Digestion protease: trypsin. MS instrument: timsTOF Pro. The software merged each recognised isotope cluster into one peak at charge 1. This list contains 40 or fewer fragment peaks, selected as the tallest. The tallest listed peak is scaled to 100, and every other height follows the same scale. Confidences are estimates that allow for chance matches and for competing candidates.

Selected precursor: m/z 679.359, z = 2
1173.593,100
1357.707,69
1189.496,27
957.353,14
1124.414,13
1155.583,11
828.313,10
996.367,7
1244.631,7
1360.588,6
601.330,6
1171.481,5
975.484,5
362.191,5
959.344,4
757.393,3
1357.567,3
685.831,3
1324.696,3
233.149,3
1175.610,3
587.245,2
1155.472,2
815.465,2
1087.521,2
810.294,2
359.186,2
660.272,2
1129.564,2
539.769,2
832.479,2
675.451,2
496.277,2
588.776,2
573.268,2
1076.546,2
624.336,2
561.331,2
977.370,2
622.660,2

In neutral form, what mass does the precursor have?
The expression (m/z − 1.00728) × 2 evaluates to 1356.703 Da.

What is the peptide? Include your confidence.
1. LAPTC(+57.02)K(+86.04)SELPR: 90%

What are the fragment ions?
int PTC(+57.02)K(+86.04) 573.268; y(5)+ 601.330; b(6)+ 757.393; y(6)+ 815.465; y(7)+ 975.484; y(8)+ 1076.546; y(9)-H2O+ 1155.583; y(9)+ 1173.593; y(10)+ 1244.631; precursor+ 1357.707

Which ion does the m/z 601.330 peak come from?
m/z 601.330 is assigned as y(5)+, that is, the last 5 residues (SELPR), charge 1+.

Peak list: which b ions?
b6.

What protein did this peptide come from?
Protein Niban 2 (Niban2, Q8R1F1), residues 508 to 518.